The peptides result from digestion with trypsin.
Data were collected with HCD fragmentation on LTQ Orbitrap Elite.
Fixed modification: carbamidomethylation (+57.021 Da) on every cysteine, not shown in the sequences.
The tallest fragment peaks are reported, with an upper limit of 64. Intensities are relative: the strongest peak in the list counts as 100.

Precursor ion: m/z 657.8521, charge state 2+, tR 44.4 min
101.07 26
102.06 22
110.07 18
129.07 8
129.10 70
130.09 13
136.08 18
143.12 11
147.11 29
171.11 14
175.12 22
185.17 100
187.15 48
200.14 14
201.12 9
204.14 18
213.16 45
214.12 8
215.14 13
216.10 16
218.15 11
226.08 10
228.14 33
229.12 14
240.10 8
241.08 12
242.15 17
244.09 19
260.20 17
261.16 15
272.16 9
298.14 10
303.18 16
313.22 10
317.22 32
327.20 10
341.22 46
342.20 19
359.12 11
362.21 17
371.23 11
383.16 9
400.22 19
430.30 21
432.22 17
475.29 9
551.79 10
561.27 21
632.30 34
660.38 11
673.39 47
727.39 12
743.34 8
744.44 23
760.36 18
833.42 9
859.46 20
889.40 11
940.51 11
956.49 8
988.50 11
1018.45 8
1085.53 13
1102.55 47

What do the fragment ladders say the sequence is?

The precursor is at m/z 657.8521, its charge is 2+, and its neutral mass is 1313.690 Da.

We read the y series from the C-terminus, starting from water plus a proton (19.018):
y1 147.11: +128.09 = K
y2 261.16: +114.05 = N
y3 362.21: +101.05 = T
y4 475.29: +113.08 = L/I
y6 673.39: +198.10 = maybe P + T; order not shown
y7 744.44: +71.05 = A
y8 859.46: +115.02 = D
y9 988.50: +129.04 = E
y10 1102.55: +114.05 = N
Gap between the last y ion and the whole peptide (MH+): 212.15 = maybe L/I + V; order not shown

We read the b series from the N-terminus, starting from a proton (1.007):
b2 213.16: +212.15 = maybe L/I + V; order not shown
b3 327.20: +114.04 = N

From these steps alone: (212.15 Da)NEDA(198.10 Da)LTNK. L stands for leucine or isoleucine, which have the same mass.

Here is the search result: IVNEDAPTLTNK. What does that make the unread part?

212.15: IV, 212.152 by calculation
198.10: PT, 198.100 by calculation
Peptide mass: 1313.683 Da (calculated).

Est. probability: 99%
Annotation:
m/z 102.06: immonium E
m/z 129.10: y1-H2O
m/z 130.09: y1-NH3
m/z 147.11: y1
m/z 185.17: a2
m/z 213.16: b2
m/z 261.16: y2
m/z 327.20: b3
m/z 359.12: internal NED
m/z 362.21: y3
m/z 475.29: y4
m/z 673.39: y6
m/z 744.44: y7
m/z 859.46: y8
m/z 988.50: y9
m/z 1102.55: y10
Probably co-isolated: KPLQEMTQEEQAEEGAR (3+), giving y1 175.12, y3 303.18, y4 432.22, y5 561.27, y6 632.30, b6 727.39, y7 760.36, y8 889.40, b8 956.49, y9 1018.45, b9 1085.53